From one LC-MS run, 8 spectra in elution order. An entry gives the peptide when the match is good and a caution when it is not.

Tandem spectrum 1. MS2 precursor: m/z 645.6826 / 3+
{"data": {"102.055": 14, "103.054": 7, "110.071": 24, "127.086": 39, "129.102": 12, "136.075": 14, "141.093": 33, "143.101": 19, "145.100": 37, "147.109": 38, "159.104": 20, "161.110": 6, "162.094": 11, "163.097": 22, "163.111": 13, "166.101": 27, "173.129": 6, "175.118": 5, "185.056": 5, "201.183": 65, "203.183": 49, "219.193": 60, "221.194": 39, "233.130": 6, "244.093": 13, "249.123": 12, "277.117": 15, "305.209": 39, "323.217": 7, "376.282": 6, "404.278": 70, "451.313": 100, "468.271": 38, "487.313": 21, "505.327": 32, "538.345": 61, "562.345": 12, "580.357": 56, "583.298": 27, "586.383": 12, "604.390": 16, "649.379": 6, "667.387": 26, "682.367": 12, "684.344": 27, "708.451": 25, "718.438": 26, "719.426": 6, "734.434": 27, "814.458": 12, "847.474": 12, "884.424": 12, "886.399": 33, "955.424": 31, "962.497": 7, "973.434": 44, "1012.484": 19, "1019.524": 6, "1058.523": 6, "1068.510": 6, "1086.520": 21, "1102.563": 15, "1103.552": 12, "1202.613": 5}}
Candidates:
1. (itraq8)-VTVNEDGTFESK(itraq8) selected as M+1	almost certain
Elemental formula: C70[13C]14H136N20[15N]2O29
Matched intensity: 33%
Bonds covered: 11 of 11
Protein's organism: Trichinella pseudospiralis
Observed mass: 1934.026 Da (M+1 peak)
Matched peaks: 451.313: y1; 538.345: y2; 667.387: y3; 814.458: y4; 404.278: b1; 505.327: b2; 604.390: b3; 718.438: b4; 847.474: b5; 962.497: b6; 1019.524: b7; 649.379: y3-H2O; 487.313: b2-H2O; 586.383: b3-H2O; 1102.563: b8-H2O; 1103.552: b8-NH3; 376.282: a1; 102.055: imm E; 305.209: cleaved tag

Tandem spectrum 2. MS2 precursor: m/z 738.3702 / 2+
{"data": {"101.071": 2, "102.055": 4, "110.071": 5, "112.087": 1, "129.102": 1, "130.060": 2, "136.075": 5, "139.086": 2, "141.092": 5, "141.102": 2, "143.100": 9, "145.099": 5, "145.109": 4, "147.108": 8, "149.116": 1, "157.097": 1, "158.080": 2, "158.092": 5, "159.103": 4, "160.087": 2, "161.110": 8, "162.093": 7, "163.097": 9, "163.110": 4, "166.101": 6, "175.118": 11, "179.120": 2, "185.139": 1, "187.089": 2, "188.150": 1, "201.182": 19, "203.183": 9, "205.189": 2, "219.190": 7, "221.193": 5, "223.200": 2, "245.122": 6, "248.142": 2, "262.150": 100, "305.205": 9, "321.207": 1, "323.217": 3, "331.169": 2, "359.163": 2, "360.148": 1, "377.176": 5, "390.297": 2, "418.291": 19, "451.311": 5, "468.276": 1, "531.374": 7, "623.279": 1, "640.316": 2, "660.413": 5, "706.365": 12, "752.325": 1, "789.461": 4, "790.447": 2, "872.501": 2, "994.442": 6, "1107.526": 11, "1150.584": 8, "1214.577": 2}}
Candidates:
1. (itraq8)-LLEEM(ox)YN(deam)SR	highly likely
Elemental formula: C56[13C]7H102N15[15N]O22S
Matched intensity: 54%
Bonds covered: 7 of 8
Protein's organism: Trichinella pseudospiralis
Observed mass: 1474.726 Da
Matched peaks: 175.118: y1; 262.150: y2; 377.176: y3; 418.291: b1; 531.374: b2; 660.413: b3; 789.461: b4; 1214.577: b7; 158.092: y1-NH3; 245.122: y2-NH3; 359.163: y3-H2O; 360.148: y3-NH3; 994.442: y8-CH4SO; 872.501: b5-CH4SO; 1150.584: b7-CH4SO; 390.297: a1; 706.365: prec-CH4SO++; 102.055: imm E; 112.087: imm R-NH3; 136.075: imm Y

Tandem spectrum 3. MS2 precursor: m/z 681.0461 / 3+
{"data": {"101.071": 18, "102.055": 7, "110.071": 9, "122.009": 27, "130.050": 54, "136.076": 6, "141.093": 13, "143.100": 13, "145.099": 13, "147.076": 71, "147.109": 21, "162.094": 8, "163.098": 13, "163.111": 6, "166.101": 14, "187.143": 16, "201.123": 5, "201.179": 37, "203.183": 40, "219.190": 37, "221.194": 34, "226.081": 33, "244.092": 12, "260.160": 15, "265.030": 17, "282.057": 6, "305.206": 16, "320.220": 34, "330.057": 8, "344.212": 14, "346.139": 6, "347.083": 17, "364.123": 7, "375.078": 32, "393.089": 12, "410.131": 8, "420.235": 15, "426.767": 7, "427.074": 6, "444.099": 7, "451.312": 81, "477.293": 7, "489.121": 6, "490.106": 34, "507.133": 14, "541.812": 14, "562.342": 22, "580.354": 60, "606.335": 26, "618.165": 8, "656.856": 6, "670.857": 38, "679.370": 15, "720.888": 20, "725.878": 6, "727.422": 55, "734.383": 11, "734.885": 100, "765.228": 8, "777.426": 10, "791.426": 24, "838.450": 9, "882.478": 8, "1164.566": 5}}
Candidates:
1. (itraq8)-DK(itraq8)TEEEQLVTLQ	almost certain
Elemental formula: C74[13C]14H149N21[15N]2O31
Matched intensity: 31%
Bonds covered: 10 of 11
Observed mass: 2040.116 Da
Matched peaks: 147.076: y1; 260.160: y2; 420.235: b1; 426.767: b2++; 477.293: b3++; 541.812: b4++; 606.335: b5++; 670.857: b6++; 734.885: b7++; 791.426: b8++; 130.050: y1-NH3; 725.878: b7-H2O++; 882.478: b10-H2O++; 101.071: imm Q; 102.055: imm E

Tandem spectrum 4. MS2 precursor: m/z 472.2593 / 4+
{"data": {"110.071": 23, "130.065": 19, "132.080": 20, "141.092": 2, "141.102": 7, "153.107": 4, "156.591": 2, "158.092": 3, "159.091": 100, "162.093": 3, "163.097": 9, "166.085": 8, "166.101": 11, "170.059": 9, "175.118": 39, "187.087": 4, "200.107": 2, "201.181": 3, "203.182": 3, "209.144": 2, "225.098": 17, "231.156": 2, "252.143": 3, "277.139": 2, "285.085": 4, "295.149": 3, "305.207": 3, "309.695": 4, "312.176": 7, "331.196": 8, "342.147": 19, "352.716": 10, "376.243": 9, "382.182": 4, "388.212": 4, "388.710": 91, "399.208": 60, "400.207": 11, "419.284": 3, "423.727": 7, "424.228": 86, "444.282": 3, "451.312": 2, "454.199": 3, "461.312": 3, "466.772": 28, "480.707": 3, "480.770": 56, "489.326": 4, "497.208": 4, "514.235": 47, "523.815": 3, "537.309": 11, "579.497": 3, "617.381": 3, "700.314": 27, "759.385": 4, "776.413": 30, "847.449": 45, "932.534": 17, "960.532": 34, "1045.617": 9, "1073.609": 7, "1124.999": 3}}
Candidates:
1. (itraq8)-RAEDALLLWN(deam)SHR	highly likely
Elemental formula: C76[13C]7H132N25[15N]O24
Matched intensity: 78%
Bonds covered: 11 of 12
Observed mass: 1885.008 Da
Matched peaks: 175.118: y1; 312.176: y2; 156.591: y2++; 399.208: y3; 200.107: y3++; 514.235: y4; 700.314: y5; 461.312: b1; 231.156: b1++; 331.196: b3++; 776.413: b4; 388.710: b4++; 847.449: b5; 424.228: b5++; 960.532: b6; 480.770: b6++; 1073.609: b7; 537.309: b7++; 158.092: y1-NH3; 295.149: y2-NH3; 382.182: y3-NH3; 497.208: y4-NH3; 342.147: y5-NH3++; 759.385: b4-NH3; 932.534: a6; 1045.617: a7; 225.098: SH internal; 110.071: imm H; 159.091: imm W; 305.207: cleaved tag

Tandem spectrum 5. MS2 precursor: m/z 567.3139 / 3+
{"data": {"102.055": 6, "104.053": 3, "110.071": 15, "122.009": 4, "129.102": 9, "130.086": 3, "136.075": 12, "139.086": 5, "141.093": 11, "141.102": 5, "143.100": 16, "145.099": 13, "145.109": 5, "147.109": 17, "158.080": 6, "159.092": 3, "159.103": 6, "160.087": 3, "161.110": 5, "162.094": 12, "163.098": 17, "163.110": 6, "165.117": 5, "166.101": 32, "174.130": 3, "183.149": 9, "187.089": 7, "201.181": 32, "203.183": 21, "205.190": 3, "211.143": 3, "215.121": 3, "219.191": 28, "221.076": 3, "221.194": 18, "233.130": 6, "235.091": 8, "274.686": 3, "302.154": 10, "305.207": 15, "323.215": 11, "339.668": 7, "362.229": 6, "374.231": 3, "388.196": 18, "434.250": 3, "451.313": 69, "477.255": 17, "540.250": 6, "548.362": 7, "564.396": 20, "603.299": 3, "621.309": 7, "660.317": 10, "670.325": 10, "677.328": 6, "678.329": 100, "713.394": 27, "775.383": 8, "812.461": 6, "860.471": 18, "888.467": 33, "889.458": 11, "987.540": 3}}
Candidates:
1. (itraq8)-GDSGGPLVC(mmts)LK(itraq8)	almost certain
Elemental formula: C59[13C]14H126N18[15N]2O21S2
Matched intensity: 41%
Bonds covered: 9 of 10
Protein's organism: Trichinella pseudospiralis
Observed mass: 1698.920 Da
Matched peaks: 451.313: y1; 564.396: y2; 713.394: y3; 812.461: y4; 362.229: b1; 477.255: b2; 621.309: b4; 678.329: b5; 775.383: b6; 888.467: b7; 987.540: b8; 603.299: b4-H2O; 660.317: b5-H2O; 860.471: a7

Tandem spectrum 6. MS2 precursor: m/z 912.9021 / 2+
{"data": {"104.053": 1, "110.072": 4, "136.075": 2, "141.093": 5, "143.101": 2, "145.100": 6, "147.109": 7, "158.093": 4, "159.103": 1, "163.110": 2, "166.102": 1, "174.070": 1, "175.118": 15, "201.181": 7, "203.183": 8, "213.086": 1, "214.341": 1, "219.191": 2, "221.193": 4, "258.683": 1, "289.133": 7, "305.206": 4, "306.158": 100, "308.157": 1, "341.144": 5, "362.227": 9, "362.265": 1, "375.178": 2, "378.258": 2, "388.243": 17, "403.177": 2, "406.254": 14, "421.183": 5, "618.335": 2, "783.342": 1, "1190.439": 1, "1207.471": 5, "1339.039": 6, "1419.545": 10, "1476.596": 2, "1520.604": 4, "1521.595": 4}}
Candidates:
1. (itraq8)-TPDQC(mmts)FTGGFN(deam)MR	almost certain
Elemental formula: C70[13C]7H117N20[15N]O24S3
Matched intensity: 62%
Bonds covered: 6 of 12
Observed mass: 1823.790 Da
Matched peaks: 175.118: y1; 306.158: y2; 421.183: y3; 783.342: y7; 1207.471: y10; 1419.545: y12; 406.254: b1; 618.335: b3; 158.093: y1-NH3; 289.133: y2-NH3; 403.177: y3-H2O; 1190.439: y10-NH3; 378.258: a1; 213.086: PD internal; 341.144: PDQ internal; 104.053: imm M

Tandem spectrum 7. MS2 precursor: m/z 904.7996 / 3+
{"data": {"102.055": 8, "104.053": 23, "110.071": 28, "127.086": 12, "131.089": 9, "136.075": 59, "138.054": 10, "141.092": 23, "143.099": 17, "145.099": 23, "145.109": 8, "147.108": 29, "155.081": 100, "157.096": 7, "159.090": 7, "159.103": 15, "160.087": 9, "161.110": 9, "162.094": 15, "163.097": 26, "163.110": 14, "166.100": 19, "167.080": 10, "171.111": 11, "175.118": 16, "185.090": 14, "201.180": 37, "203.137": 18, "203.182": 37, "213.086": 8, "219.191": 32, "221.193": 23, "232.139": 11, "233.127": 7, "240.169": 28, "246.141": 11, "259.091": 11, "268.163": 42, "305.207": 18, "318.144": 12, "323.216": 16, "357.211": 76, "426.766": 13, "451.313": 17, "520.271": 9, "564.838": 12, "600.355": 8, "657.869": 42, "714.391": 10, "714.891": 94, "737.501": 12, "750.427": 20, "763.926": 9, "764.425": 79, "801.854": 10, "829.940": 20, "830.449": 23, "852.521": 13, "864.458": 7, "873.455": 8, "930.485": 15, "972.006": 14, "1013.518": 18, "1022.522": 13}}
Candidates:
1. (itraq8)-DAGQFIC(mmts)TVNNASGK(itraq8)LTATF	about even
Observed mass: 2711.377 Da
Matched peaks: 564.838: y8++; 600.355: y9++; 714.391: y11++; 763.926: y12++

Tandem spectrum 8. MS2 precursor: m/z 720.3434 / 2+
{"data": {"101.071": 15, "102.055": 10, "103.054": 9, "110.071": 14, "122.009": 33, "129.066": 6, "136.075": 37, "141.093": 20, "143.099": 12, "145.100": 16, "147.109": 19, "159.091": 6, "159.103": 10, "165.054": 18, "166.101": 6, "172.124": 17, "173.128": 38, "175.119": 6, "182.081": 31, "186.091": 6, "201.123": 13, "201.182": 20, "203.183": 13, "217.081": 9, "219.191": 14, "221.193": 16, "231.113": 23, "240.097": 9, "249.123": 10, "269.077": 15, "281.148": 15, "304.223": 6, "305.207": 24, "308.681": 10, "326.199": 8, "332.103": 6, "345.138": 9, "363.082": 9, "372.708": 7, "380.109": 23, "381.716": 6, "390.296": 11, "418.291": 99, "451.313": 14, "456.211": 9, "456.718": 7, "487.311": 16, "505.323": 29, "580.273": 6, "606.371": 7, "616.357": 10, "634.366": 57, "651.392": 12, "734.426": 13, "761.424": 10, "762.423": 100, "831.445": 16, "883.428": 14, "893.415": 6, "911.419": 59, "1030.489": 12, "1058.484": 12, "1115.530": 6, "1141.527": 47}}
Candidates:
1. (itraq8)-LSEQC(mmts)FTVY	almost certain
Elemental formula: C57[13C]7H98N13[15N]O19S2
Matched intensity: 62%
Bonds covered: 8 of 8
Observed mass: 1438.672 Da
Matched peaks: 182.081: y1; 281.148: y2; 418.291: b1; 505.323: b2; 634.366: b3; 762.423: b4; 911.419: b5; 1058.484: b6; 487.311: b2-H2O; 616.357: b3-H2O; 893.415: b5-H2O; 1141.527: b7-H2O; 390.296: a1; 606.371: a3; 734.426: a4; 883.428: a5; 1030.489: a6; 173.128: TV-CO internal; 201.123: TV internal; 217.081: SE internal; 231.113: FT-H2O internal; 249.123: FT internal; 345.138: SEQ internal; 101.071: imm Q; 102.055: imm E; 136.075: imm Y; 305.207: cleaved tag

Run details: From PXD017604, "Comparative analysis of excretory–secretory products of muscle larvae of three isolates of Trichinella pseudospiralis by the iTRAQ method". The sample analysed here came from Trichinella pseudospiralis. Conditions of this sample: material: excretory-secretory products of muscle larvae; time: muscle larva stage; isolates mixed: USA, Australia, Russia (2 channels each). Peptides were produced with trypsin as the protease. Instrument = Q Exactive.